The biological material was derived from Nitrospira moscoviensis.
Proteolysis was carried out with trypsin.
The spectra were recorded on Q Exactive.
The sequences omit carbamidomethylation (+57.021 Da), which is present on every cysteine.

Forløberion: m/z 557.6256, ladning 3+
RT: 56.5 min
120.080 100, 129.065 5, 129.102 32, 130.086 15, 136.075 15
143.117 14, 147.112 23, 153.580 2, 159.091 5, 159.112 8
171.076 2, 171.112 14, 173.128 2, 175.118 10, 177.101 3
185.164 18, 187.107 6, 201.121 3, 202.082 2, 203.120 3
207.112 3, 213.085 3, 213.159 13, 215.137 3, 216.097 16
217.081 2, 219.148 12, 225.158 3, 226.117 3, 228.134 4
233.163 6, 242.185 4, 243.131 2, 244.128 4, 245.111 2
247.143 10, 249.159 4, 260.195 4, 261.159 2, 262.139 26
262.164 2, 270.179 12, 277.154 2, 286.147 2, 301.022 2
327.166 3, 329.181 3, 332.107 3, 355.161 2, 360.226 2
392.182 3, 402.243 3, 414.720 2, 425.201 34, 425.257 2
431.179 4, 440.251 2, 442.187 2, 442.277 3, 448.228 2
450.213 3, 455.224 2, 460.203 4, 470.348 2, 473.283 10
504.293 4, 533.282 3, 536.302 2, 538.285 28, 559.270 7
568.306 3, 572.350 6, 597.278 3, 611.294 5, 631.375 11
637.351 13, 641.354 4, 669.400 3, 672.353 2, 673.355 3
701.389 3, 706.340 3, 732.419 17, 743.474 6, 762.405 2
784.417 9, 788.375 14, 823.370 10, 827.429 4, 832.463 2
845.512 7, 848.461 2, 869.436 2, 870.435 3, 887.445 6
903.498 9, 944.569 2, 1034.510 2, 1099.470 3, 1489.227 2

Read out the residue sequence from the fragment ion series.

The precursor at m/z 557.6256, charge 3+, has a neutral mass of 1669.855 Da.

In the y series, reading runs from the C-terminus and begins at water plus a proton (19.018):
y1 147.112: +128.094 = K
y2 262.139: +115.027 = D
y3 425.201: +163.062 = Y
y4 538.285: +113.084 = L/I
y5 637.351: +99.066 = V
y6 784.417: +147.066 = F
Between the last y ion and the whole peptide (MH+): 886.45 = a gap of unknown composition

b ladder as read from the N-terminus, with a proton (1.007) as the base:
b2 216.097: +215.090 = a gap that fits N + T, or Q + S (order open)
b3 329.181: +113.084 = L/I
b ion 673.355: +344.174 = a gap of unknown composition
b ion 788.375: +115.020 = D
b ion 887.445: +99.070 = V
b ion 1034.510: +147.065 = F

These singly charged ions give only part of the sequence: [215.090 Da]L[344.174 Da]DVFVLYDK. Read L as L or I.

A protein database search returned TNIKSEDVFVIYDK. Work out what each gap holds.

Gap 215.090 -> TN (215.091)
Gap 344.174 -> KSE (344.170)
Its calculated mass is 1669.856 Da, and the precursor gives 1669.855.

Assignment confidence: confident, 99%
Identified fragments: [(120.080, "F immonium"), (129.102, "y1-H2O"), (130.086, "y1-NH3"), (136.075, "Y immonium"), (147.112, "y1"), (185.164, "int(VI-CO)"), (213.159, "int(VI)"), (216.097, "b2"), (217.081, "int(SE)"), (219.148, "int(VF-CO)"), (228.134, "int(NI)"), (242.185, "int(IK)"), (244.128, "y2-H2O"), (245.111, "y2-NH3"), (247.143, "int(VF)"), (249.159, "int(IY-CO)"), (262.139, "y2"), (277.154, "int(IY)"), (329.181, "b3"), (332.107, "int(SED)"), (360.226, "int(FVI)"), (392.182, "int(IYD)"), (425.201, "y3"), (431.179, "int(SEDV)"), (440.251, "b4-NH3"), (460.203, "int(KSED)"), (538.285, "y4"), (637.351, "y5"), (673.355, "b6"), (784.417, "y6"), (788.375, "b7"), (869.436, "b8-H2O"), (887.445, "b8"), (1034.510, "b9")]